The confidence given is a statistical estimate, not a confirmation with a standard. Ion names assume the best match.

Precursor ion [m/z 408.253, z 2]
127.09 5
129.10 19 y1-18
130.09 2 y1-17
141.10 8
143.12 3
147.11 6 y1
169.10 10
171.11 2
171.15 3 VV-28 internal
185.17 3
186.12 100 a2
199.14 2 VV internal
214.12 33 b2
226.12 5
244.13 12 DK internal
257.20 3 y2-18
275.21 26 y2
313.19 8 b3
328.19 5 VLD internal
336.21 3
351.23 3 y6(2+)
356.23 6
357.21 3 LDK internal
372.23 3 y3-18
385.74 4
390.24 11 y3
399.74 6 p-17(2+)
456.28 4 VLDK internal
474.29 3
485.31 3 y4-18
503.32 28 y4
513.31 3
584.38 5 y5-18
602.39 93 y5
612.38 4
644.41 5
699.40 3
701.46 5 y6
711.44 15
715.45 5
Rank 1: NVVLDKK (confident)
PTMs: none; Chemical formula: C36H66N10O11; Theoretical neutral mass: 814.4913 Da; Matched intensity: 82%; Bonds covered: 6 of 6; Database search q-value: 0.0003; Protein: Chaperonin GroEL (groEL, A0A8S0XW11); Residues: 36-42; Observed mass: 814.491 Da

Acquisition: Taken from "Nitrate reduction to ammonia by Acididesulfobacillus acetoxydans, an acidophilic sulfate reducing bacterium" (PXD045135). The sample is from Acididesulfobacillus acetoxydans. Recorded for this sample: strain: DSM 29876; material: cells; medium: anoxic basal medium with glycerol and yeast extract; time: mid-exponential phase; treatment: sulfate as electron acceptor (20 mM sulfate). Digested with trypsin. Fragmentation: HCD; instrument: Orbitrap Exploris 480.